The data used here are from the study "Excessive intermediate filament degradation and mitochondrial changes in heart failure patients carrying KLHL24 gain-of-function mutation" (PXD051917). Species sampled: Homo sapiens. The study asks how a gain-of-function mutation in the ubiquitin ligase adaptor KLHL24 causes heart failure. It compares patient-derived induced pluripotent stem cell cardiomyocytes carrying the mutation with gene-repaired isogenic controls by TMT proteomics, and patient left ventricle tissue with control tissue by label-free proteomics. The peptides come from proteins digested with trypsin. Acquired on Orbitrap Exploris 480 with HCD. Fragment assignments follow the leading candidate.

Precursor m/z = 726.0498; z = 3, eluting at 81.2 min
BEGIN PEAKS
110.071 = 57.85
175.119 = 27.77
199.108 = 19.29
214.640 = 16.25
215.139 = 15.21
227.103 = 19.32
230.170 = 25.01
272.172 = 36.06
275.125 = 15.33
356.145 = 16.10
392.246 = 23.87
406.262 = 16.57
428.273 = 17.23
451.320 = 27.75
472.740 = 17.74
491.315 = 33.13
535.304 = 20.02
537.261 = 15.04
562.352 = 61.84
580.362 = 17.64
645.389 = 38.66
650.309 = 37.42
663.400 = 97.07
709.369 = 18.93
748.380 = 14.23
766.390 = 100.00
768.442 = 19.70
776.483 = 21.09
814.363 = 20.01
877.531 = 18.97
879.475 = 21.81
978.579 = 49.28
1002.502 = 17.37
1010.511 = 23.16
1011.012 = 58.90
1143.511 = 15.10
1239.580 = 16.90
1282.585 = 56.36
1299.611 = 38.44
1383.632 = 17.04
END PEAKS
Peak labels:
175.119 y_1
272.172 y_2
428.273 y_3
214.640 y_3++
472.740 y_7++
537.261 y_8++
1299.611 y_10
650.309 y_10++
392.246 b_1
491.315 b_2
562.352 b_3
663.400 b_4
776.483 b_5
877.531 b_6
814.363 y_6-NH3
1282.585 y_10-NH3
1383.632 y_11-NH3
645.389 b_4-H2O
199.108 int. TP
215.139 int. TI
227.103 int. PE
356.145 int. PEE
Peptide: [+304.2071]-SVATITPEELNC[+57.0215]ERPR
Probability: 99%
Also possible: -
PTMs: a TMTpro tag on the N-terminus and carbamidomethylation on C12
Elemental formula: C85[13C]7H155N25[15N]2O31S
Calculated monoisotopic mass: 2175.1279 Da
Source protein: Peroxidasin homolog (PXDN, Q92626)
Location: 232-247
Taxon: Homo sapiens